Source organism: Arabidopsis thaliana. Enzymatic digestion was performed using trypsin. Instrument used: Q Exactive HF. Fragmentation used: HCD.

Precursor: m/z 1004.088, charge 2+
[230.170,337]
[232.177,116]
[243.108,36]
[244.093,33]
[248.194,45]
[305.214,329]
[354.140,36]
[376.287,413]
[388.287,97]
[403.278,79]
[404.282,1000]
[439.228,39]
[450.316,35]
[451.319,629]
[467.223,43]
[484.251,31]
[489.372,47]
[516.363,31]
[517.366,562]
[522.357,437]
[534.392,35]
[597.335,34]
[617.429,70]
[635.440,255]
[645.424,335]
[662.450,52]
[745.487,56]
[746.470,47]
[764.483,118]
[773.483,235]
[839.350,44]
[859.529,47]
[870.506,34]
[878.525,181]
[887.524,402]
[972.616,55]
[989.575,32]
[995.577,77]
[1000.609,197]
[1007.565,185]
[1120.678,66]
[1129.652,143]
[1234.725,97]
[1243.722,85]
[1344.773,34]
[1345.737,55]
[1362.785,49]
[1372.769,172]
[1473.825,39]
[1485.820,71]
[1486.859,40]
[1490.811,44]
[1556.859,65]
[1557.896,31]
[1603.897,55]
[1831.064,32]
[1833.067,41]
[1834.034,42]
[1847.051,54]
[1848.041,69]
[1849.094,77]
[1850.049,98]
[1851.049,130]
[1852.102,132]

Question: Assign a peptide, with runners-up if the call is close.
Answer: (+304.21)-VIQQNIENELAK(+304.21) (prob. 0.99)

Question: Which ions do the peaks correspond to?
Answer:
internal QN	243.108
internal EN	244.093
intact tag	305.214
a1	376.287
b1	404.282
y1	451.319
internal IQQN	484.251
a2	489.372
b2	517.366
y2	522.357
a3	617.429
y3	635.440
b3	645.424
a4	745.487
y4-H2O	746.470
y4	764.483
b4	773.483
a5	859.529
b5-NH3	870.506
y5	878.525
b5	887.524
a6	972.616
precursor-NH3²⁺	995.577
b6	1000.609
y6	1007.565
b7	1129.652
y9-NH3	1345.737
b10	1485.820
y10	1490.811
b11	1556.859
y11	1603.897

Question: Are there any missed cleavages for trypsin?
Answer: None present.

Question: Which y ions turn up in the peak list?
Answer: y1, y2, y3, y4, y5, y6, y10 and y11.